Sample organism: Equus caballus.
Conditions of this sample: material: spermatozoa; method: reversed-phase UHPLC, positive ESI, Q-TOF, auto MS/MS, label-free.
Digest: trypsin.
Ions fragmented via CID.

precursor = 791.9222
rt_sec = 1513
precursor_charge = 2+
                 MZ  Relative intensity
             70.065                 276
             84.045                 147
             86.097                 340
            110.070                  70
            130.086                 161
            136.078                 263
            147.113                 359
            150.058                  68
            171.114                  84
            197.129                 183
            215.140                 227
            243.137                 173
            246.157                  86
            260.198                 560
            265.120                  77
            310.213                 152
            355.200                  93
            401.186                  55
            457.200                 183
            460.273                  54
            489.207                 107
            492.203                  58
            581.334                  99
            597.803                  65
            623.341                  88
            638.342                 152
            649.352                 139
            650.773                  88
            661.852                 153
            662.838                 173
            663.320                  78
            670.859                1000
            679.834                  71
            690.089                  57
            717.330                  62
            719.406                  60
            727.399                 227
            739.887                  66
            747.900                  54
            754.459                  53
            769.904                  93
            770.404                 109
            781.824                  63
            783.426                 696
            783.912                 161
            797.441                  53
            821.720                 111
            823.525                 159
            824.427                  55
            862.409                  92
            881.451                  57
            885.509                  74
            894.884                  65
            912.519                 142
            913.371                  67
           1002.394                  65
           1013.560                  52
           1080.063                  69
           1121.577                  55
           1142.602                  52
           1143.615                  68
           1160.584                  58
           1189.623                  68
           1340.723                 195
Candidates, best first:
  YLGKEGWAPASYLK, 70%
Observed mass: 1581.830 Da
Assigned peaks:
immonium P	70.065
immonium E-H2O	84.045
immonium L/I	86.097
y1-NH3	130.086
immonium Y	136.078
y1	147.113
y2	260.198
y5	581.334
precursor-NH3^2+	783.426
y10	1121.577
b11	1160.584